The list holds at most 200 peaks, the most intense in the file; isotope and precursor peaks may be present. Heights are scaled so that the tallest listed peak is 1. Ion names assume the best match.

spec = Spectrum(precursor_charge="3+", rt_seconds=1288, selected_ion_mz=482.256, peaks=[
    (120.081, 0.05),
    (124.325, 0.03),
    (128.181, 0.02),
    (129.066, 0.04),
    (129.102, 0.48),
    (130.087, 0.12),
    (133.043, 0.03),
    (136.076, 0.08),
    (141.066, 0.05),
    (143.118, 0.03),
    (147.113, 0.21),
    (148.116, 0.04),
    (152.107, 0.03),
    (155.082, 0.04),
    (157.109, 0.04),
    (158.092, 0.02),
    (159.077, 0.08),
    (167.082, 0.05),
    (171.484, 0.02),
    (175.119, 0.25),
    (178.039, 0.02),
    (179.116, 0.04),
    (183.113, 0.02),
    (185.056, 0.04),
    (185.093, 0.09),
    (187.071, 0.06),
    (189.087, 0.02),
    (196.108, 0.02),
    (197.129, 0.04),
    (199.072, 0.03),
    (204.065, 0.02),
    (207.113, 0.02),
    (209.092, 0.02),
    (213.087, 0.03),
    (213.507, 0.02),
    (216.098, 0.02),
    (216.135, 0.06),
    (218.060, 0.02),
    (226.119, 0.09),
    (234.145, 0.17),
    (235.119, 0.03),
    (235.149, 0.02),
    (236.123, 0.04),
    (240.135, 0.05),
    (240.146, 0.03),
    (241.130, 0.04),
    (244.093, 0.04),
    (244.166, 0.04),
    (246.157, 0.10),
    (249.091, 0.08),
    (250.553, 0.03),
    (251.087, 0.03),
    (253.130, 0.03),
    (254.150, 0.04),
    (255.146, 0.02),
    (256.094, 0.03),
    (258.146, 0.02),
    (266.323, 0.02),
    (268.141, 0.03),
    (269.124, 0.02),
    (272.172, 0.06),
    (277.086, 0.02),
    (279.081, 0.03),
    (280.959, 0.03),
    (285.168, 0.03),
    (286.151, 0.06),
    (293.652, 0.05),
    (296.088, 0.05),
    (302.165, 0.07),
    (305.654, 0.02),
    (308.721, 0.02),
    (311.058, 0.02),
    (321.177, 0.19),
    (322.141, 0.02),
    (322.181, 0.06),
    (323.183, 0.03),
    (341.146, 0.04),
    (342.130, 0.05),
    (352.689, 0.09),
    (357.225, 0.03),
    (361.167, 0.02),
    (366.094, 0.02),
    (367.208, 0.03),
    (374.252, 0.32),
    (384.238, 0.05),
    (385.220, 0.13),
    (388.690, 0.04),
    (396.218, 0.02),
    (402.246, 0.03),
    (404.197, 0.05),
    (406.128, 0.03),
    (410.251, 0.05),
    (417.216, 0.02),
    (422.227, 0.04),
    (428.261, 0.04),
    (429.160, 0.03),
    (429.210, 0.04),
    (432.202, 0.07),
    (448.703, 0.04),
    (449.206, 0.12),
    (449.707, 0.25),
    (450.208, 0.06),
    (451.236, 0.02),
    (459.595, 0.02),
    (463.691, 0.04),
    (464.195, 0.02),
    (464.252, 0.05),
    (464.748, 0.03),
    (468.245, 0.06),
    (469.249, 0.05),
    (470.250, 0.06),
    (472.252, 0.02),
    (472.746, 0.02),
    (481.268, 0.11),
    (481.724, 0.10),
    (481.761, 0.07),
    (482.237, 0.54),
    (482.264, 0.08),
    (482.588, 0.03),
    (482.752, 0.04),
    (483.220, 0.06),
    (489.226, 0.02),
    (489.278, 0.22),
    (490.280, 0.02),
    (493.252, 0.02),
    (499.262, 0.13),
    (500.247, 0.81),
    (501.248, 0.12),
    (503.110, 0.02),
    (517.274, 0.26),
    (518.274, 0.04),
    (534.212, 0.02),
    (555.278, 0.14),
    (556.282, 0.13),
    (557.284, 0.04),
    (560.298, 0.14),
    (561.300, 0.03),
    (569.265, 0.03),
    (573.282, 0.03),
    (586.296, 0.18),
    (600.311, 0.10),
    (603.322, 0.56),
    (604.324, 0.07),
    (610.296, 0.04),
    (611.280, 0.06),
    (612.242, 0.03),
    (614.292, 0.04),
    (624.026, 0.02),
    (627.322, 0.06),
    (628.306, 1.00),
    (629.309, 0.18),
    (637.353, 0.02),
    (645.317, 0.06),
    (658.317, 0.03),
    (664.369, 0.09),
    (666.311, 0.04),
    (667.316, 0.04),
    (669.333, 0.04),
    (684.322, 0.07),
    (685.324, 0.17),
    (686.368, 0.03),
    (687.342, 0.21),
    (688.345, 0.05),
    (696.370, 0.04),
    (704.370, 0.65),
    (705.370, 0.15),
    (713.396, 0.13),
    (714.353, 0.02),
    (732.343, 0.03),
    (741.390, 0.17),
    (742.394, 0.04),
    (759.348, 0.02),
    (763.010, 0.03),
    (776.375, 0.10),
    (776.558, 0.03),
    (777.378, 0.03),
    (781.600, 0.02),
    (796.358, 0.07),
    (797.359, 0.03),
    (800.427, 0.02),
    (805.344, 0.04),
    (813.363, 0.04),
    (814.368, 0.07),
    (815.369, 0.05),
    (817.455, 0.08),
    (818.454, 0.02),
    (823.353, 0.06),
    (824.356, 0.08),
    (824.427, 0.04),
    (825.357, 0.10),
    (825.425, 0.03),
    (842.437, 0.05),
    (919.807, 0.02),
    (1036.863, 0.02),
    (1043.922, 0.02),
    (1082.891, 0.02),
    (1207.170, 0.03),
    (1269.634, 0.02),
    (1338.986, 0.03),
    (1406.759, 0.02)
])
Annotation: 175.119 y(1)+, 246.157 y(2)+, 374.252 y(3)+, 489.278 y(4)+, 603.322 y(5)+, 302.165 y(5)++, 704.370 y(6)+, 352.689 y(6)++, 817.455 y(7)+, 286.151 b(2)+, 385.220 b(3)+, 500.247 b(4)+, 628.306 b(5)+, 741.390 b(6)+, 842.437 b(7)+, 600.311 b(10)++, 157.109 y(1)-H2O+, 158.092 y(1)-NH3+, 179.116 y(3)-NH3++, 472.252 y(4)-NH3+, 586.296 y(5)-NH3+, 293.652 y(5)-NH3++, 687.342 y(6)-NH3+, 800.427 y(7)-NH3+, 464.252 y(8)-H2O++, 464.748 y(8)-NH3++, 268.141 b(2)-H2O+, 269.124 b(2)-NH3+, 367.208 b(3)-H2O+, 610.296 b(5)-H2O+, 611.280 b(5)-NH3+, 305.654 b(5)-H2O++, 824.427 b(7)-H2O+, 357.225 a(3)+, 713.396 a(6)+, 216.098 int(TN), 244.093 int(DQ), 429.210 int(NDKA), 490.280 y(4)+ isotope, 501.248 b(4)+ isotope, 604.324 y(5)+ isotope, 629.309 b(5)+ isotope, 688.345 y(6)-NH3+ isotope, 705.370 y(6)+ isotope, 742.394 b(6)+ isotope, 818.454 y(7)+ isotope, 825.425 b(7)-H2O+ isotope
Matches: {"RQ[+0.9840]VDQLTNDKAR": "98%"}
Modifications: deamidation on Q2; Monoisotopic mass: 1443.7430 Da; Intensity explained: 43%; Protein match: Vimentin (VIM, P08670); Protein positions: 159-170; Precursor neutral mass: 1443.746 Da
Probably mixed in: M[+15.9949]EESFSSK, 2+, precursor 480.70. Ions: 147.113 y(1)+, 234.145 y(2)+, 277.086 b(2)+, 321.177 y(3)+, 406.128 b(3)+, 468.245 y(4)+, 555.278 y(5)+, 684.322 y(6)+, 813.363 y(7)+

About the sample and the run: Sample from Homo sapiens. Conditions of this sample: clinical group: histologically normal; time: fetal; material: heart; extract: basic reversed-phase peptide fractionation; method: basic reversed-phase fractionation, LTQ Orbitrap Elite; fraction: 13. Enzymatic digestion was performed using trypsin. The technique used to fragment the peptides was HCD.